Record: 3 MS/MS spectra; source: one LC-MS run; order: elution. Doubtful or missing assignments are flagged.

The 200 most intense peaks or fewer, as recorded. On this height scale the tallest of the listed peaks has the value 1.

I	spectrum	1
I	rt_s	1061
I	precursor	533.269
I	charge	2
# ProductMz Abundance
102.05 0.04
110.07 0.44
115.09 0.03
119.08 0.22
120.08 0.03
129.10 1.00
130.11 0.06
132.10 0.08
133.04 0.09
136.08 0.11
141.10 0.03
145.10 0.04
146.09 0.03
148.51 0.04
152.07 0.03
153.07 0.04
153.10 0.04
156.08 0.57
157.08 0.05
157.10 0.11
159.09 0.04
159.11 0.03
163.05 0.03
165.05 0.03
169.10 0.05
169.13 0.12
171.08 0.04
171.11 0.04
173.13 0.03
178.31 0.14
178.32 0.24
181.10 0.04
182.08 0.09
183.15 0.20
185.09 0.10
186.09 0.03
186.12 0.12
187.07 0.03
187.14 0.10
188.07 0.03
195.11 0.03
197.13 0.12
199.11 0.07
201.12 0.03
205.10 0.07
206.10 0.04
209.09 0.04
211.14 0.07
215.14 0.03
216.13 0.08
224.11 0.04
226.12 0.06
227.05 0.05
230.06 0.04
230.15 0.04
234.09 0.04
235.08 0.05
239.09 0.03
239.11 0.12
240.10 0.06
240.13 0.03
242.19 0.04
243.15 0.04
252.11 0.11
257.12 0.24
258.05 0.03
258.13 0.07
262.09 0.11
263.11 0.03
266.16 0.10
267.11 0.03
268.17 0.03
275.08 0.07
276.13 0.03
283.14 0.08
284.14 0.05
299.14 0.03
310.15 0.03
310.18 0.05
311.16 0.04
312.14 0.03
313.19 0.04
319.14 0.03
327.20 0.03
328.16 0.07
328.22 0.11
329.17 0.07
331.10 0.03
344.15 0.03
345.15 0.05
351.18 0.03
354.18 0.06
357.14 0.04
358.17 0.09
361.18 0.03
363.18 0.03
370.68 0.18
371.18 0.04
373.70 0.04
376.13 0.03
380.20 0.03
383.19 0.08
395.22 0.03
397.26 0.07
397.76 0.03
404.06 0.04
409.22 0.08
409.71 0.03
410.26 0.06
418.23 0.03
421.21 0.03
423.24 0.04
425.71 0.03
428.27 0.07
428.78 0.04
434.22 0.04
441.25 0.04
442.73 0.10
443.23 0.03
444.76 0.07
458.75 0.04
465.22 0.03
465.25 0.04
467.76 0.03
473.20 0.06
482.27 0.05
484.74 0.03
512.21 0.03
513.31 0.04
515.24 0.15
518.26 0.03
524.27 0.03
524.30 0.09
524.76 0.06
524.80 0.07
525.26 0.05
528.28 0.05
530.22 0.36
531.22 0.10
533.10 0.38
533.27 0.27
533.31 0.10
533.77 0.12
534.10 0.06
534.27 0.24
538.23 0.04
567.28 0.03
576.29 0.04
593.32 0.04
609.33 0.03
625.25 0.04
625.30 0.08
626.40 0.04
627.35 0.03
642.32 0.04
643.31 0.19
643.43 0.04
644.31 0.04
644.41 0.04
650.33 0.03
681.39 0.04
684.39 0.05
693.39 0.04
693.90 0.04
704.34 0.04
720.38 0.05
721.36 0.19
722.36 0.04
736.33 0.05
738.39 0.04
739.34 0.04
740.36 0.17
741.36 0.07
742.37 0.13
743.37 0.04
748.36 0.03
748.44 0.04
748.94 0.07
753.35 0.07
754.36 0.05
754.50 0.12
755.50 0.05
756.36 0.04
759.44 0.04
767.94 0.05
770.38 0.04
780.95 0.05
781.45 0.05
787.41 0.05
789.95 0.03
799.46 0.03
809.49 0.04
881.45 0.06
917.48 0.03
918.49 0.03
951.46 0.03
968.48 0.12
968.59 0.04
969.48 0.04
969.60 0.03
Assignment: PSKQSNNKY (90%)
Mods: none
Elemental formula: C45H72N14O16
Theoretical neutral mass: 1064.5251 Da
Cleavages seen: 8 of 8
Stretches of unproven order: none
Assignments: imm. Y at 136.08, a2 at 157.10, y1 at 182.08, b2 at 185.09, y2 at 310.18, b3 at 313.19, b4-H2O at 423.24, b8-NH3++ at 434.22, b4 at 441.25, b8++ at 442.73, b8++ isotope at 443.23, y8++ at 484.74, p-H2O++ at 524.27, p-NH3++ at 524.76, p-NH3++ isotope at 525.26, b5 at 528.28, p++ at 533.27, p++ isotope at 533.77, y5 at 625.30, b6 at 642.32, y6-NH3 at 736.33, b7-NH3 at 739.34, y6 at 753.35, y6 isotope at 754.36, b7 at 756.36, y7 at 881.45, y8-NH3 at 951.46, y8 at 968.48, y8 isotope at 969.48

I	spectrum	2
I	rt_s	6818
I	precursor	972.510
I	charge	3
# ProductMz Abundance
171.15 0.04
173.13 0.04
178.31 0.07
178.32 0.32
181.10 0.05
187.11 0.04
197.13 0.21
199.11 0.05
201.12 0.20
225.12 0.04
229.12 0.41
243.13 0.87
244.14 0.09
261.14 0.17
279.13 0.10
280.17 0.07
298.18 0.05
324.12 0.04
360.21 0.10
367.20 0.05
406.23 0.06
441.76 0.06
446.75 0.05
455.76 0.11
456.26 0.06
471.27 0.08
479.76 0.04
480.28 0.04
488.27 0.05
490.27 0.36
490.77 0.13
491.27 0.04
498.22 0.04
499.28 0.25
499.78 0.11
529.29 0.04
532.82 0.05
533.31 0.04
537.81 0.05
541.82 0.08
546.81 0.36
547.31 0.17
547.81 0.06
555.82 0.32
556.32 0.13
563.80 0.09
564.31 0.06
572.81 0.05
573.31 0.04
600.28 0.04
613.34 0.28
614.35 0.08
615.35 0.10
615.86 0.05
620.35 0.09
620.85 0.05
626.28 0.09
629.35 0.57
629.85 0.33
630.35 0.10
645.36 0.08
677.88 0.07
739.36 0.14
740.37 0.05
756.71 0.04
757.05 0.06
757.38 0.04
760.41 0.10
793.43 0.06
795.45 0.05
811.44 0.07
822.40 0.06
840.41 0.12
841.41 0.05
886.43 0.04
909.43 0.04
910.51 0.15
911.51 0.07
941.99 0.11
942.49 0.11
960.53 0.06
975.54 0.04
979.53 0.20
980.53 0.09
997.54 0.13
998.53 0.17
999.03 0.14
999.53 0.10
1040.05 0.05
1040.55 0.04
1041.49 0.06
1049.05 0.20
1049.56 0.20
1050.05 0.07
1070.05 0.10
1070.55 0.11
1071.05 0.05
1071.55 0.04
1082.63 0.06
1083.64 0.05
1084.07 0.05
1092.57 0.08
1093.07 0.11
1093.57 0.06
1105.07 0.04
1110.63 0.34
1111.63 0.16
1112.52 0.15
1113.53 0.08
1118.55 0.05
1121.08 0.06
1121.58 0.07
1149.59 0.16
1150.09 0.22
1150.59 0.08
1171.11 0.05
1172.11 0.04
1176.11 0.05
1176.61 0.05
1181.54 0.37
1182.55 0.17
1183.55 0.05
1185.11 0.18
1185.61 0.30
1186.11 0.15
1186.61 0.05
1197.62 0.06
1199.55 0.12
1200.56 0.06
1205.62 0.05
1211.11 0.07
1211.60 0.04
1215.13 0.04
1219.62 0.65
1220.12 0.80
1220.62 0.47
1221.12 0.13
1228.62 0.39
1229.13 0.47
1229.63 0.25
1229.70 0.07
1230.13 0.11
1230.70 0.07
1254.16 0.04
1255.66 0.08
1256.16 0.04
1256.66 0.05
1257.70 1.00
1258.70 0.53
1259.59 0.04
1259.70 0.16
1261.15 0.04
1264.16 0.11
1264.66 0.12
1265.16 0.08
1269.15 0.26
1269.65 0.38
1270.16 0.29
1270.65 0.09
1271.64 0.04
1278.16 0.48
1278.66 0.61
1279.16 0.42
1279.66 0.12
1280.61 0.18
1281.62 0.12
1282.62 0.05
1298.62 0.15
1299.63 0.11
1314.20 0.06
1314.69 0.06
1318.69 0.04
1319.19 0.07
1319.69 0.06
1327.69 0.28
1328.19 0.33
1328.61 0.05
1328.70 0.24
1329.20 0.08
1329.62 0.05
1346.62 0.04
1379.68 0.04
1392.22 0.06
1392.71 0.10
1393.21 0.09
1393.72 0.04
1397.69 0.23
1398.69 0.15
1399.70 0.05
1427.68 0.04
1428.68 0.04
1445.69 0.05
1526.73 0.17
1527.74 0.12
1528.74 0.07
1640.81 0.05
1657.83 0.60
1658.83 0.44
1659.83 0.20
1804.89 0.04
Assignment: VSATVILHSGSDMVQAERSGIPIVTSPY via the M+1 peak (35%); else other (65%)
Assignments: b2 at 187.11, y2 at 279.13, b21++ at 1070.05, b21++ isotope at 1070.55, b21++ 2nd isotope at 1071.05, b21++ 3rd isotope at 1071.55, b22++ at 1118.55, b12-H2O at 1149.59, b12-H2O isotope at 1150.59, b13-H2O at 1280.61, b13-H2O isotope at 1281.62, b13-H2O 2nd isotope at 1282.62, b13 at 1298.62, b13 isotope at 1299.63, y12 at 1318.69, y12 isotope at 1319.69, b14-H2O at 1379.68, b14 at 1397.69, b14 isotope at 1398.69, b14 2nd isotope at 1399.70

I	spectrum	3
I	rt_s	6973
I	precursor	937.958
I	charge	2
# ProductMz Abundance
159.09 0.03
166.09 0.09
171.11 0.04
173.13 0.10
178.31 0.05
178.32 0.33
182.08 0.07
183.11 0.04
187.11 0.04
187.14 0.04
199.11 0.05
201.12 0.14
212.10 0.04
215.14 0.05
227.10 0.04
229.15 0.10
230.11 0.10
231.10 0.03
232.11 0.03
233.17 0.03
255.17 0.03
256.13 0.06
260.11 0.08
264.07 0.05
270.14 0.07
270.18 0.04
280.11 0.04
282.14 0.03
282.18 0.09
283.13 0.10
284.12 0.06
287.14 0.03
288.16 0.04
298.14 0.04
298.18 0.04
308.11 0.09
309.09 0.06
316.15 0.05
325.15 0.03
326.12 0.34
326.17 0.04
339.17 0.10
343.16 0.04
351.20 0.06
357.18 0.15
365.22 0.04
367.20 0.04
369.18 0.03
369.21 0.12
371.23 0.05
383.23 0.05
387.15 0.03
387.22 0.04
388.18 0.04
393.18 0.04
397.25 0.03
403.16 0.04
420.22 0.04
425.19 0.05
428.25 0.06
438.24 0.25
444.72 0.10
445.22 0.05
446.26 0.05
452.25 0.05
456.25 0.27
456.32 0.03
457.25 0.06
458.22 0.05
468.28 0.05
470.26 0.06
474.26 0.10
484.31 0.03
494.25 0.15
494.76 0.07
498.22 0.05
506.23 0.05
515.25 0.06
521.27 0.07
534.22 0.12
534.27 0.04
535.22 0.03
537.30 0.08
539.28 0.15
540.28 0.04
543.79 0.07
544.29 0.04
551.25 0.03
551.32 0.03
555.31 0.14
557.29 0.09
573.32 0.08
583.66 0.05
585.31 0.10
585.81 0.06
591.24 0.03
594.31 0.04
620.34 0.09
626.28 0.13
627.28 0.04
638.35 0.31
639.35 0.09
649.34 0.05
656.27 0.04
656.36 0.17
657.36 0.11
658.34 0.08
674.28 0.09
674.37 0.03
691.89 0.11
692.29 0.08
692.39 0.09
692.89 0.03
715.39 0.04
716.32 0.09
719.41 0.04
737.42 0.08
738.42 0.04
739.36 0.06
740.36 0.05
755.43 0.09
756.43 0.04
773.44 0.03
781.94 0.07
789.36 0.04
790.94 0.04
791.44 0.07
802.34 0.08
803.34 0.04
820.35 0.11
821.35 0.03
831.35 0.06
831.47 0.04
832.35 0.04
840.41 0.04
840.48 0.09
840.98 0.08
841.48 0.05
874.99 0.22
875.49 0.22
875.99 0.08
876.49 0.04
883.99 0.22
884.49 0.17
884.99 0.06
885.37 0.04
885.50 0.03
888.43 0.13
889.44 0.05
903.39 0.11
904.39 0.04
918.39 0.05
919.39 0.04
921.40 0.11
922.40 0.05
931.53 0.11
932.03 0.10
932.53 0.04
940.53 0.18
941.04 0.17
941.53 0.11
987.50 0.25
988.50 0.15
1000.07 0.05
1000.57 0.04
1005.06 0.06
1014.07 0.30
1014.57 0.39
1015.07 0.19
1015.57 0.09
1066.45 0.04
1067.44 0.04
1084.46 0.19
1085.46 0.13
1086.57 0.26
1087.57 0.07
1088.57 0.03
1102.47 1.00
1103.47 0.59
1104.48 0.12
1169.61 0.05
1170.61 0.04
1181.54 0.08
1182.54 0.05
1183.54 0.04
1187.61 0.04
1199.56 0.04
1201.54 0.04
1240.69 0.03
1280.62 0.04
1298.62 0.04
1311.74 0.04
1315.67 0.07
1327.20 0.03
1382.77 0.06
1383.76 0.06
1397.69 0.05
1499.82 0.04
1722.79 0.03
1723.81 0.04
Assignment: SLSSVVTVPSSN(deam)FGTQTY (95%)
Mods: deamidation on N12
Elemental formula: C82H127N19O31
Theoretical neutral mass: 1873.8945 Da
Cleavages seen: 11 of 17
Protein's organism: Homo sapiens
Stretches of unproven order: S1-L2, S4-V5, P9-S10, F13-Q16
Assignments: a2 at 173.13, y1 at 182.08, b2-H2O at 183.11, b2 at 201.12, b3-H2O at 270.14, y2 at 283.13, internal GTQ at 287.14, b3 at 288.16, internal TVP at 298.18, b4-H2O at 357.18, internal PSSN(deam) at 387.15, internal LSSV at 387.22, internal GTQT at 388.18, y3-H2O at 393.18, internal VTVP at 397.25, a5 at 446.26, b5-H2O at 456.25, b5-H2O isotope at 457.25, b5 at 474.26, internal PSSN(deam)F at 534.22, internal PSSN(deam)F isotope at 535.22, y5-H2O at 551.25, b6-H2O at 555.31, b6 at 573.32, internal PSSN(deam)FG at 591.24, b7-H2O at 656.36, b7-H2O isotope at 657.36, b7 at 674.37, y6 at 716.32, b8-H2O at 755.43, b8-H2O isotope at 756.43, b8 at 773.44, y7 at 831.35, y7 isotope at 832.35, y8 at 918.39, y8 isotope at 919.39, y10-H2O at 1084.46, y10-H2O isotope at 1085.46, y10 at 1102.47, y10 isotope at 1103.47, y10 2nd isotope at 1104.48, y11 at 1201.54

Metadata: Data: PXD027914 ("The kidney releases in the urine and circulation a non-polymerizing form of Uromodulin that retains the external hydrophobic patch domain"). This sample is of Homo sapiens origin. Recorded for this sample: method: Orbitrap Fusion Lumos, chymotrypsin digest, EThcD. The protein sample was treated with chymotrypsin for digestion. Fragmentation: HCD.